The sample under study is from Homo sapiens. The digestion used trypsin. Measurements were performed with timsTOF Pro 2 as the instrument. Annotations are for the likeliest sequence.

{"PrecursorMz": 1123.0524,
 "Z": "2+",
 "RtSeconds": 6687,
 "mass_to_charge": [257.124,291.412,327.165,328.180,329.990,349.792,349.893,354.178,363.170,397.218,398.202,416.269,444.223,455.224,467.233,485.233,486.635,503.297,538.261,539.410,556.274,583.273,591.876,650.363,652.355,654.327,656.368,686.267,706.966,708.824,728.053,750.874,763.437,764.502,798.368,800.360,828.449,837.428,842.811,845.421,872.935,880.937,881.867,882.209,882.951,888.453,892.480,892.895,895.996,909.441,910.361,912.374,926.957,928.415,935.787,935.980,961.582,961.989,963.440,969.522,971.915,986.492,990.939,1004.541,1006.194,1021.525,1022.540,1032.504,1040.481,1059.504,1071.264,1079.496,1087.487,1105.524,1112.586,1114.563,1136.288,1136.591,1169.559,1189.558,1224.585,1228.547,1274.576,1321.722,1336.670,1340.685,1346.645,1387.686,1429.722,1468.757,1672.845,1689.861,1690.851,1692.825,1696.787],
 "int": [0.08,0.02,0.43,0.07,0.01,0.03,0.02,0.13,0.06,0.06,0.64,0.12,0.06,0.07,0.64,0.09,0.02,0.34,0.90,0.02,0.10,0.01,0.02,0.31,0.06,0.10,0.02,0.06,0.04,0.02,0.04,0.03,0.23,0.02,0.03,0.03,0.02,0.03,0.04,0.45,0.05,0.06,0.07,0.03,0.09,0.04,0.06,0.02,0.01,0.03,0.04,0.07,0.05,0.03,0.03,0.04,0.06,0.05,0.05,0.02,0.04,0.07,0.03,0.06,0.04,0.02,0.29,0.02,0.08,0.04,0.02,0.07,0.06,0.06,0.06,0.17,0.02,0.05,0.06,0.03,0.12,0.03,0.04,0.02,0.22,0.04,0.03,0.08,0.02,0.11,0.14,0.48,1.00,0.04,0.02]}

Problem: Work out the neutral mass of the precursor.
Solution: 2244.090 Da, i.e. (m/z − 1.00728) × 2.

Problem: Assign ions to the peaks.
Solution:
| m/z | ion |
|---|---|
| 257.124 | int(QQ) |
| 327.165 | b4 |
| 354.178 | int(PQQ) |
| 398.202 | b5 |
| 416.269 | y3 |
| 467.233 | b6-18 |
| 485.233 | b6 |
| 503.297 | y4 |
| 538.261 | b7-18 |
| 556.274 | b7 |
| 650.363 | y5 |
| 763.437 | y6 |
| 845.421 | y14^2+ |
| 880.937 | y15^2+ |
| 892.480 | y7 |
| 909.441 | b10 |
| 986.492 | y18-18^2+ |
| 1021.525 | y8 |
| 1022.540 | b11 |
| 1114.563 | prec-17^2+ |
| 1224.585 | b13 |
| 1336.670 | y11 |
| 1672.845 | y14-17 |
| 1689.861 | y14 |

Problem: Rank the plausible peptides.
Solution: [+42.0106]-AAAAASAPQQLSDEELFSQLR
Probability: 99%

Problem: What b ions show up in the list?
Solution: b4, b5, b6, b7, b10, b11 and b13.

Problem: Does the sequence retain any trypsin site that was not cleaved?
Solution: It has none.